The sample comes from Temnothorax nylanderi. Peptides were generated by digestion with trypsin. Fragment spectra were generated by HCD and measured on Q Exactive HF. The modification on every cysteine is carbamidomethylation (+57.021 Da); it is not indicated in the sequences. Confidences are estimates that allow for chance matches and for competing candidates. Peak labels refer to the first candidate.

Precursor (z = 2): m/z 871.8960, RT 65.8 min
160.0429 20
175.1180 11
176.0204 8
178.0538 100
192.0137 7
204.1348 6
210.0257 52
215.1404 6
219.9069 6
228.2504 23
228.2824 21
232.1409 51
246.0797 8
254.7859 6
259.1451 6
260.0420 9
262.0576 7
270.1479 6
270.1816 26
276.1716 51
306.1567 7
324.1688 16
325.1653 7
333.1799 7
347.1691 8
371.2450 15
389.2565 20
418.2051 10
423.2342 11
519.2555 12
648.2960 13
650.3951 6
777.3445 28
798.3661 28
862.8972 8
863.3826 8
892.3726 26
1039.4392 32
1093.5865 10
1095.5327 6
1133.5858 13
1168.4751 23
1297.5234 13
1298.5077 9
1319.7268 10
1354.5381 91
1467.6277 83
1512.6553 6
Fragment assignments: y1 +R = 175.1180 | y2 +G = 232.1409 | y3 +D = 347.1691 | y4 +A = 418.2051 | y5 +T = 519.2555 | y6 +E = 648.2960 | y7 +E = 777.3445 | y8 +D = 892.3726 | y9 +F = 1039.4392 | y10 +E = 1168.4751 | y11 +E = 1297.5234 | y12 +G = 1354.5381 | y13 +L = 1467.6277 | y14^2 +K = 798.3661 | b2 +FK = 276.1716 | b3 +L = 389.2565 | b2-NH3 = 259.1451 | b3-H2O = 371.2450 | prec-H2O^2 = 862.8972 | prec-NH3^2 = 863.3826
First choice: FKLGEEFDEETADGR (confidence 0.99)
PTMs: none | Theoretical neutral mass: 1741.7795 Da | Precursor mass error: -1.2 ppm | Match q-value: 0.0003 | Protein: Fatty acid-binding protein, muscle (DBV15_02574, A0A4S2KC33) | Observed mass: 1741.777 Da